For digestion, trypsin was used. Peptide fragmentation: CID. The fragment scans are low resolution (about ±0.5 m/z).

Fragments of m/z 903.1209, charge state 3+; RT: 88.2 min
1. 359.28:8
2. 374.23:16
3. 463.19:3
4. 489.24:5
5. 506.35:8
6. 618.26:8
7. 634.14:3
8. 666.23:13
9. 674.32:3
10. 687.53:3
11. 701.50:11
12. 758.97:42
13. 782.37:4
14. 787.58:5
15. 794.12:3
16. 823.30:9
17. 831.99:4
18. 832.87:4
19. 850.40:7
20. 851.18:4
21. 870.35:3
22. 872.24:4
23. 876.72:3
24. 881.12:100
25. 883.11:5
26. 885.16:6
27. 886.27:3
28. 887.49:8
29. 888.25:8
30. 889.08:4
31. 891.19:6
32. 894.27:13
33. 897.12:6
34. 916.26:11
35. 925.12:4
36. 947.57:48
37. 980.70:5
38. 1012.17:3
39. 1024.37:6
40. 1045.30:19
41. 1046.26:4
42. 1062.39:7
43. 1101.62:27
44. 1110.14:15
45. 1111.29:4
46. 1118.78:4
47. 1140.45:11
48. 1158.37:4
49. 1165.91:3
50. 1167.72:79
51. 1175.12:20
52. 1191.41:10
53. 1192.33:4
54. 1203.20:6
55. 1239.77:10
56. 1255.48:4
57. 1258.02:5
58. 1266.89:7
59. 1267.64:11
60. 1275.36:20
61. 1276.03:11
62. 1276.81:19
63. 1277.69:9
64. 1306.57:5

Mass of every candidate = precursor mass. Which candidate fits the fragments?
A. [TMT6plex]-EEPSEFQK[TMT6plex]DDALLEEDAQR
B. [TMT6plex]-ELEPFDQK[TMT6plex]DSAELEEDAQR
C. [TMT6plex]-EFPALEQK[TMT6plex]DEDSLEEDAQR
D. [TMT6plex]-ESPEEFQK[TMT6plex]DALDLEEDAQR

C. Matches (b and y ions) = 13 for A, 12 for B, 25 for C and 11 for D.

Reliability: very high
Annotated peaks:
881.12	b11++
1167.72	b16++
947.57	y8
758.97	b9++
1175.12	y18++
374.23	y3
1110.14	b15++
701.50	b8++
1191.41	y10
823.30	b10++ or y12-H2O++
506.35	b2
887.49	y13-H2O++
359.28	b1
618.26	y5
1062.39	y9
1203.20	b17++
489.24	y4
787.58	b5
1306.57	y11
1192.33	y10 M+1
674.32	b4